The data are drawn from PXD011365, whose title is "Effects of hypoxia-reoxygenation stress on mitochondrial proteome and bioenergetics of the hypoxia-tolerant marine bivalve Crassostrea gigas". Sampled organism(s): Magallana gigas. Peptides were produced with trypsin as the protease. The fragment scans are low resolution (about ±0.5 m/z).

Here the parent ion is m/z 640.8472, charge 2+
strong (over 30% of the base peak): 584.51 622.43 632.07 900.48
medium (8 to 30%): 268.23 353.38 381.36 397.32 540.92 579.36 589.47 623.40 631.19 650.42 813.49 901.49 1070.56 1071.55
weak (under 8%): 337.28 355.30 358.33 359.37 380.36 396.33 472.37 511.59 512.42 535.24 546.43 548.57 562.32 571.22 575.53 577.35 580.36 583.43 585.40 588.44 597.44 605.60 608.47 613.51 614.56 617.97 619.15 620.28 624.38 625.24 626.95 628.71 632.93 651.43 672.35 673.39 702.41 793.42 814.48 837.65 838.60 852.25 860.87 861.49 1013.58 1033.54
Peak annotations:
268.23 → b3
353.38 → a4
381.36 → b4
562.32 → y5-NH3
579.36 → y5
580.36 → y5 13C
584.51 → y11^2
632.07 → precursor-H2O^2
650.42 → y6
651.43 → y6 13C
702.41 → b7
813.49 → y7
814.48 → y7 13C
900.48 → y8
901.49 → y8 13C
1013.58 → y9
1033.54 → b10
1070.56 → y10
1071.55 → y10 13C
Assignment: LPGISYAPYATK - high
Theoretical neutral mass: 1279.6812 Da | Share of listed intensity explained: 58% | Protein: Receptor ligand binding region domain-containing protein (A0A8W8KBL8) | Protein positions: 350-361 | Species: Magallana gigas | Residues whose order the peaks leave open: P8-A10, T11-K12